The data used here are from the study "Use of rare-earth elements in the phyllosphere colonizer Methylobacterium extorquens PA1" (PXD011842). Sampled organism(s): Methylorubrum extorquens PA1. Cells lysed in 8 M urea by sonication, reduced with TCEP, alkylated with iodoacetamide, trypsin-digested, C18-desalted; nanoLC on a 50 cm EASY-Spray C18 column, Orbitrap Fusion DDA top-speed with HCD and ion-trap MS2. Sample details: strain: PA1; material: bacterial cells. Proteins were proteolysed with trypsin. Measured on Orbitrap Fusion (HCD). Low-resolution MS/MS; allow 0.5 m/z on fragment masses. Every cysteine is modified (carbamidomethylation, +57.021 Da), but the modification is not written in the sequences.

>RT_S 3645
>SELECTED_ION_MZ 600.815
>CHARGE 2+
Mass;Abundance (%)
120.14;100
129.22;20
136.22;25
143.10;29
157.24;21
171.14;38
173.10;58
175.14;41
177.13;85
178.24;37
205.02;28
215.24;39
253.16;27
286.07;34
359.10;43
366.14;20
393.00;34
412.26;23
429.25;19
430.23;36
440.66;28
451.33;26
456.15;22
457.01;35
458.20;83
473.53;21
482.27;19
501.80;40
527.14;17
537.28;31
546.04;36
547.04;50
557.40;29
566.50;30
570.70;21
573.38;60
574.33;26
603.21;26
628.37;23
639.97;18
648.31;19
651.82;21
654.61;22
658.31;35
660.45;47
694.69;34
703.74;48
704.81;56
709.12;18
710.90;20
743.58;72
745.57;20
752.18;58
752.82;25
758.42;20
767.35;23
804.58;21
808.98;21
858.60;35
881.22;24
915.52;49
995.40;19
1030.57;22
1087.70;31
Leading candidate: LGDGN[Deamidated]GLDVIAR (near certain, 98%)
Elemental formula: C50H85N15O19 | Calculated monoisotopic mass: 1199.6146 Da | Observed mass: 1199.615 Da | Residues the ladder does not order: G6-L7, D8-V9, I10-A11
Fragment assignments:
  143.10 a2
  157.24 y1-H2O
  171.14 b2
  175.14 y1
  286.07 b3
  359.10 y3
  430.23 y8++ or a5
  458.20 b5 or y4
  573.38 y5
  574.33 y5 M+1
  628.37 b7
  743.58 y7
  858.60 y8
  915.52 y9
  1030.57 y10
  1087.70 y11